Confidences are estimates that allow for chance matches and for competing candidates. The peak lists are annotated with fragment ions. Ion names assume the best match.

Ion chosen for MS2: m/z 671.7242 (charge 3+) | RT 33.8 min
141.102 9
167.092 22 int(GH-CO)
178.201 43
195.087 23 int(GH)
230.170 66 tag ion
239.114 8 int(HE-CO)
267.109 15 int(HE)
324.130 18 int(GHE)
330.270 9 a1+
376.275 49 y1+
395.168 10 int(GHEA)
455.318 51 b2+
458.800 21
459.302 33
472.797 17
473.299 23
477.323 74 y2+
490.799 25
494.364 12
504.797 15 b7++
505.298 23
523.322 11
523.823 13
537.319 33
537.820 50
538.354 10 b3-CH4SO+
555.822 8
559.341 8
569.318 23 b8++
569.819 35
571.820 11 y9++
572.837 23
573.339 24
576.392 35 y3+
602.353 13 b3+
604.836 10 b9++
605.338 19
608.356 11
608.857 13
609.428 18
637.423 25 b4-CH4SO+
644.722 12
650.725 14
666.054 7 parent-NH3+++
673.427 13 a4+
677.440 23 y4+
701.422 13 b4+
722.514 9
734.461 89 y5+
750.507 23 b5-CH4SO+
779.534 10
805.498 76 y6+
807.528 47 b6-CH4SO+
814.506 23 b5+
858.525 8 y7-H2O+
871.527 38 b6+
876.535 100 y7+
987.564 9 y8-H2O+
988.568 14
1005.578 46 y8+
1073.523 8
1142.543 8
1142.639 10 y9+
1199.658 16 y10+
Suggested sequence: K(+229.16)PM(+15.99)VLGHEAAGTVTK(+229.16)
Reliability: 95%
Alternatives: (+229.16)-KPM(+15.99)VLGHEAAGTVTK(+229.16) - 5%
The doubt is over which residue is modified.
Calculated mass: 2012.1494 Da
Error: +0.7 ppm
Explained intensity: 65%
Bonds covered: 13 of 14
Precursor neutral mass: 2012.151 Da
Residues whose order the peaks leave open: K1-P2

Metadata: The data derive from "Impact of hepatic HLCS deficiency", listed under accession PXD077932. Species sampled: Mus musculus. Sample conditions: run type: fraction series; material: liver; genotype: Hlcs floxed; time: 24 h fasted; tmt mix: eGFP-injected control and iCre-injected Hlcs liver knockout; fraction: 6. Proteins were digested with trypsin. Spectra from Orbitrap Fusion Lumos, fragmentation method HCD.